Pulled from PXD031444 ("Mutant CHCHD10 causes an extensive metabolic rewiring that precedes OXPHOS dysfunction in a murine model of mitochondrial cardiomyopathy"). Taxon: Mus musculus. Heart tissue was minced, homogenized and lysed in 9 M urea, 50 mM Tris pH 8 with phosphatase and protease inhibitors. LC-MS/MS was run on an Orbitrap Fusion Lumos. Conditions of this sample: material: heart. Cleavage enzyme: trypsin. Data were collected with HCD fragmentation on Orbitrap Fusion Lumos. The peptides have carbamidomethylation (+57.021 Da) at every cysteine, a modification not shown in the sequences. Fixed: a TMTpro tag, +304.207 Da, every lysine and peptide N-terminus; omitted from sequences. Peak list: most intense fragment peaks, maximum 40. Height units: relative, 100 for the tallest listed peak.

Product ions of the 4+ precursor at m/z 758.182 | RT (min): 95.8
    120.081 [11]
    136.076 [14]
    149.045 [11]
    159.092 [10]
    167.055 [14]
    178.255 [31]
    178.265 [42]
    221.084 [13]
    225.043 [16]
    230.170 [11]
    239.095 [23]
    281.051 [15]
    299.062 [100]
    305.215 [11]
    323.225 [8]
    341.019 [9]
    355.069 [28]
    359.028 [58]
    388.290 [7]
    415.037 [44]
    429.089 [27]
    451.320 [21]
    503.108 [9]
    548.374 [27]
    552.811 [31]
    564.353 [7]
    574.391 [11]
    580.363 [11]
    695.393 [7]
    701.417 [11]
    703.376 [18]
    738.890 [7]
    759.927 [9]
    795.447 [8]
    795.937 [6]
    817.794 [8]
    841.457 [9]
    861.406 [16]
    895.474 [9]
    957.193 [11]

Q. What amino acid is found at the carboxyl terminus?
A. Lysine, i.e. K.

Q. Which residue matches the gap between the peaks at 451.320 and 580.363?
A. That is a gap of 129.043, so it matches glutamate (E) (residue mass 129.043).

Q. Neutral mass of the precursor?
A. 3028.699 Da, from (m/z − 1.00728) × 4.

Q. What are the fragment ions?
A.
mz,ion
552.811,b7²⁺
451.320,y1
703.376,b10²⁺
580.363,y2
305.215,intact tag
574.391,b2
159.092,imm(W)
895.474,b14²⁺
795.447,b12²⁺
738.890,b11²⁺
564.353,y4²⁺
695.393,y3

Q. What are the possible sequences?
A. RLTGWADVSDALAELKDEK - 0.99